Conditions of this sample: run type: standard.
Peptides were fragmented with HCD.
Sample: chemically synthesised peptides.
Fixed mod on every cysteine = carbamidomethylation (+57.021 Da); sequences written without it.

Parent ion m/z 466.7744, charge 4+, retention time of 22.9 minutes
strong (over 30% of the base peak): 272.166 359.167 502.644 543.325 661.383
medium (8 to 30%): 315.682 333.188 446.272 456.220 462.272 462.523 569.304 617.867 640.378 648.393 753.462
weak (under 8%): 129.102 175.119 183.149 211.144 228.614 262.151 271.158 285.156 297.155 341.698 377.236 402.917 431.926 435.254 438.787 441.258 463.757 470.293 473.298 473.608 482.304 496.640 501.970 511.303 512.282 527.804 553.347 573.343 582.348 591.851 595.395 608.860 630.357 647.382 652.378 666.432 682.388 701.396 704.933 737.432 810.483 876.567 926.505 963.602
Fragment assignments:
y1 175.119
y2 262.151
y3 333.188
y4 446.272
y5 543.325
y5++ 272.166
y6 630.357
y6++ 315.682
y7 701.396
y10 926.505
y10++ 463.757
y11++ 527.804
y12++ 591.851
y13++ 648.393
y14++ 704.933
y14+++ 470.293
y15++ 753.462
y15+++ 502.644
y15++++ 377.236
b3 359.167
b4 456.220
b4++ 228.614
b5 569.304
b5++ 285.156
b6 682.388
b6++ 341.698
b7 810.483
b11++ 582.348
b12++ 617.867
b13++ 661.383
b13+++ 441.258
b14+++ 473.608
b15+++ 511.303
b11-H2O++ 573.343
b12-H2O++ 608.860
b13-H2O++ 652.378
precursor-H2O++++ 462.272
precursor-NH3++++ 462.523
int(PL-CO) 183.149
int(PL) 211.144
int(PGAA) 297.155
Possible peptides:
1) RSDPLLKKPGAASPLASR (prob. 99%)
Mods: none
Calculated monoisotopic mass: 1863.0690 Da
Bonds covered: 13 of 17
Precursor neutral mass: 1863.068 Da
Residues the ladder does not order: R1-D3, P9-A11